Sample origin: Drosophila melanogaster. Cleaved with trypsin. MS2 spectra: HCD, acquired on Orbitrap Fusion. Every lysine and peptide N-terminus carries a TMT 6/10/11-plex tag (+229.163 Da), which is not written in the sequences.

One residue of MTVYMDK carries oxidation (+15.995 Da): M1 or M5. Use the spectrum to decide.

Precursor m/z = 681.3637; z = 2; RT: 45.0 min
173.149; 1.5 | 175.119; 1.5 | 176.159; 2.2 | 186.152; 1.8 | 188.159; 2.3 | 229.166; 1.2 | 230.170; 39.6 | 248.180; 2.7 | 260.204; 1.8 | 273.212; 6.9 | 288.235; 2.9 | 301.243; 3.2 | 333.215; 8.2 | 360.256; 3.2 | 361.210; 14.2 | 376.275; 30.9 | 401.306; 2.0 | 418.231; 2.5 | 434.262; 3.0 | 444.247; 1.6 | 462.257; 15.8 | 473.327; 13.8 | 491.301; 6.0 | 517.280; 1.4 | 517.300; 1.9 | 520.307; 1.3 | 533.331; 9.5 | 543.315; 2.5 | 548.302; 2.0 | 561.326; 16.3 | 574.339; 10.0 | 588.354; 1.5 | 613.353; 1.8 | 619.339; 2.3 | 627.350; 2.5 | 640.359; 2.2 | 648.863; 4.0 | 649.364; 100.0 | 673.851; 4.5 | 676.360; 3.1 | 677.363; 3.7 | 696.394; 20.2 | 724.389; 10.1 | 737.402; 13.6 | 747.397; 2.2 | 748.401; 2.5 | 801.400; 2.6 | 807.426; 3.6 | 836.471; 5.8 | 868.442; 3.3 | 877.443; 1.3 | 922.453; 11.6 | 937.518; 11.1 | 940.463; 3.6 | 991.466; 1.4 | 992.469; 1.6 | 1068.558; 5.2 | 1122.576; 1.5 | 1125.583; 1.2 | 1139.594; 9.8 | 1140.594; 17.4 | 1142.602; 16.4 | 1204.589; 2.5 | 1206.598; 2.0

The signal assigned to b1 at 361.210, b2 at 462.257 and b3 at 561.326 is compatible with M5 and not with M1. Localized to M5: MTVYM(+15.99)DK.

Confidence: almost certain
Fragment matches: 376.275 -> y1 +K; 491.301 -> y2 +D; 801.400 -> y4 +YM(+15.99); 361.210 -> b1 +M; 462.257 -> b2 +T; 561.326 -> b3 +V; 724.389 -> b4 +Y; 574.339 -> y3-CH4SO; 737.402 -> y4-CH4SO; 836.471 -> y5-CH4SO; 937.518 -> y6-CH4SO; 444.247 -> b2-H2O; 543.315 -> b3-H2O; 807.426 -> b5-CH4SO; 922.453 -> b6-CH4SO; 333.215 -> a1; 434.262 -> a2; 533.331 -> a3; 696.394 -> a4; 649.364 -> prec-CH4SO++; 230.170 -> intact tag